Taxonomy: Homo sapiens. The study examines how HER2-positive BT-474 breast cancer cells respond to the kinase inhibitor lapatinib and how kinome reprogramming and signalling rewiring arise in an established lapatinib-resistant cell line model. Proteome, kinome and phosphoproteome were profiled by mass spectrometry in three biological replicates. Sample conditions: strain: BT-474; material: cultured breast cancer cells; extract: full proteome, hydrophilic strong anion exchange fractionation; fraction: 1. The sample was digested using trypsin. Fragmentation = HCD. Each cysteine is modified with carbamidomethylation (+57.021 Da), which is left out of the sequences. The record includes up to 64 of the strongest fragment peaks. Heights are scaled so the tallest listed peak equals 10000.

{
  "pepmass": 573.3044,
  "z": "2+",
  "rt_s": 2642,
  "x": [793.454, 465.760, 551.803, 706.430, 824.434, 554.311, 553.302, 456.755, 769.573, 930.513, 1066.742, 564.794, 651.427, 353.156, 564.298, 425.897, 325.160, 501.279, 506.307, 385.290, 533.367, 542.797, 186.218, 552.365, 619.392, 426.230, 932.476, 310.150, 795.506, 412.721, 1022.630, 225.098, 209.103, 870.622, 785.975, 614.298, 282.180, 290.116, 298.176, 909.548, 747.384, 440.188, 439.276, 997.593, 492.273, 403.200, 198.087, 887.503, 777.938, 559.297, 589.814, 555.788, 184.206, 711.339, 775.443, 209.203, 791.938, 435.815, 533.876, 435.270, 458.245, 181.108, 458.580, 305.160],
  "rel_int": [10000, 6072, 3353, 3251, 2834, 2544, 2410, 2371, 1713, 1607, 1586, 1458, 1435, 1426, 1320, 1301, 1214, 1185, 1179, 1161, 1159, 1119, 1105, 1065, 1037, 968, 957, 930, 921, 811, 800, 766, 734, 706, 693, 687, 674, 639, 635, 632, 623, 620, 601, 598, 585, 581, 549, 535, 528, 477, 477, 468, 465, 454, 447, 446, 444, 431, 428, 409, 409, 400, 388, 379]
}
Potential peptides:
#1 [Carbamyl]-TAHSSLALFR - very strong, 99%
Mods: carbamylation on the N-terminus | Formula: C50H80N16O15 | Theoretical neutral mass: 1144.5989 Da | Error: -4.1 ppm | Cleavages seen: 7 of 9 | Taxon: Homo sapiens | Observed mass: 1144.594 Da | Stretches of unproven order: L8-R10
Ion assignments: y3 (435.270) | y4 (506.307) | y5 (619.392) | y6 (706.430) | y7 (793.454) | y8 (930.513) | y8 2+ (465.760) | y9 2+ (501.279) | b3 (353.156) | b4 (440.188) | b7 (711.339) | y2-NH3 (305.160) | y7-H2O (775.443) | y8-H2O 2+ (456.755) | y9-H2O 2+ (492.273) | b2-H2O (198.087) | a3 (325.160) | precursor-H2O 2+ (564.298) | precursor-NH3 2+ (564.794) | internal AH-CO (181.108) | internal AH (209.103) | internal HS (225.098)